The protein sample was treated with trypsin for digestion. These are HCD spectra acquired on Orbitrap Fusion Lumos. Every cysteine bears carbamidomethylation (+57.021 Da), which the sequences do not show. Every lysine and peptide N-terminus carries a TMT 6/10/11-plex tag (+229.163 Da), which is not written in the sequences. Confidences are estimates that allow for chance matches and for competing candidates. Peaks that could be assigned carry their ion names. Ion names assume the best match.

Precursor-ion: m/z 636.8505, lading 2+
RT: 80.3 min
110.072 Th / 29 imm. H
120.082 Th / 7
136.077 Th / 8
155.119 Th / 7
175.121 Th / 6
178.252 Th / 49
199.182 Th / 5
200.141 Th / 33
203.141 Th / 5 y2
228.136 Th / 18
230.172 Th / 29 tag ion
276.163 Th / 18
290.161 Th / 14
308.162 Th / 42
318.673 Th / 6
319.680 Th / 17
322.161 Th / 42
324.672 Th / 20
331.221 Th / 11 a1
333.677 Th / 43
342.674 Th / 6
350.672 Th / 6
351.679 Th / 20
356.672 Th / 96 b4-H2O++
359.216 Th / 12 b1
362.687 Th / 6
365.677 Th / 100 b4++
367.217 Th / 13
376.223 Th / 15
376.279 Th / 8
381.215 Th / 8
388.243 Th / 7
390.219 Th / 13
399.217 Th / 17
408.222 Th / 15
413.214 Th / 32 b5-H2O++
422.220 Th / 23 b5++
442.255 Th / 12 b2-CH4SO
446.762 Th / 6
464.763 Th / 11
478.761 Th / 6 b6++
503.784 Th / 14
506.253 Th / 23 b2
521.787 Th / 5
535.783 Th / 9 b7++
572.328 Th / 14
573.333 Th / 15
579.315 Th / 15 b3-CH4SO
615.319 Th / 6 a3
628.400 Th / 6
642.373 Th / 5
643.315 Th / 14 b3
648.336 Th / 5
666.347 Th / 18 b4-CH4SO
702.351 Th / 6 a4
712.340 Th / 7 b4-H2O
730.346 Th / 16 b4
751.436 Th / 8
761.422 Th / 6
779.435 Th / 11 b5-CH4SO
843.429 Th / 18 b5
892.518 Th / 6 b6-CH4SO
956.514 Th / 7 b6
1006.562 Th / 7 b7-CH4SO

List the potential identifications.
EM[+15.9949]HSLINIA (secure)

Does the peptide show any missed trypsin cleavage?
Zero.

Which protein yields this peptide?
Large ribosomal subunit protein uL6 (rplF, B8G1Y1), residues 36 to 44.

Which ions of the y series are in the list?
y2.